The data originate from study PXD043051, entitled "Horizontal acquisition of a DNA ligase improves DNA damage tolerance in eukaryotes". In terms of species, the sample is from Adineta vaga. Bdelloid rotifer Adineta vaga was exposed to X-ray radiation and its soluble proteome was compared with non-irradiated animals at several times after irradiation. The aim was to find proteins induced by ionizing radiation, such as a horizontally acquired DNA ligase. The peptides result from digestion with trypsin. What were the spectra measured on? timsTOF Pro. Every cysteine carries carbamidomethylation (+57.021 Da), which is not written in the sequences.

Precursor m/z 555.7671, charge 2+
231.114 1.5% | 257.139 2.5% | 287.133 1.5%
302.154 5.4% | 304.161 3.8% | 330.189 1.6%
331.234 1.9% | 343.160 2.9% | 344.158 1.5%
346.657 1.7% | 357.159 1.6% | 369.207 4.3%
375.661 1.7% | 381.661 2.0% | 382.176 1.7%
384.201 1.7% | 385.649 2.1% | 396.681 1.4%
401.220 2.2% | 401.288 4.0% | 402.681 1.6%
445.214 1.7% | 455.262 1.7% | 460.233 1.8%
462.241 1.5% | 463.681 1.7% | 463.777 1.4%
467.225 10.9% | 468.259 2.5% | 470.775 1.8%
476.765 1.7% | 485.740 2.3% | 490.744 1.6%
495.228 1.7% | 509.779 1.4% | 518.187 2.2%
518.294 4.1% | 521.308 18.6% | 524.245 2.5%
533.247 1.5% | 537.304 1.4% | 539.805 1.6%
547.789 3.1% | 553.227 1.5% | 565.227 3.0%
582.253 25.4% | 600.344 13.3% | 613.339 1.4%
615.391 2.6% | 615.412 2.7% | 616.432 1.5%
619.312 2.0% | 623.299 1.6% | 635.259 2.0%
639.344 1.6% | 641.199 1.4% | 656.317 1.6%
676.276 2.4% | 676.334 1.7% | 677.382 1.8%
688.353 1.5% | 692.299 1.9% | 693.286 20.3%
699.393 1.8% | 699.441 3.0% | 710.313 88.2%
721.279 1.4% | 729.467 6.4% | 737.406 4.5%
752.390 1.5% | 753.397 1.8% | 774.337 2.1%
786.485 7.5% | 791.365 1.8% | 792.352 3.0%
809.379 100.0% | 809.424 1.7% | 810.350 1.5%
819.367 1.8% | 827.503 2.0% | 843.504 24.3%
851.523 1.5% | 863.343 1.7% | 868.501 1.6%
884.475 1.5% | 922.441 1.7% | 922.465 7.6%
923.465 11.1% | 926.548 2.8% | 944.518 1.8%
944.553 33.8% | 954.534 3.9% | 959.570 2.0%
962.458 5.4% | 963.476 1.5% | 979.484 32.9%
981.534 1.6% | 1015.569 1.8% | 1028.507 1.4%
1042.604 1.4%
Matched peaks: 809.38 (y6), 710.31 (y5), 979.48 (y8), 582.25 (y4), 693.29 (y5-NH3), 467.23 (y3), 922.47 (y7), 962.46 (y8-NH3), 302.15 (b3), 304.16 (y2), 792.35 (y6-NH3), 565.23 (y4-NH3), 343.16 (int(VQD)), 401.22 (b4), 692.30 (y5-H2O), 791.37 (y6-H2O), 346.66 (y5-H2O(2+)), 287.13 (y2-NH3), 396.68 (y6-NH3(2+))
Sequence: MGIVQDYER (almost certain, 99%)
Chemical formula: C47H75N13O16S
Bonds covered: 7 of 8
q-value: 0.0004
Order not fixed by the main ion series: E8-R9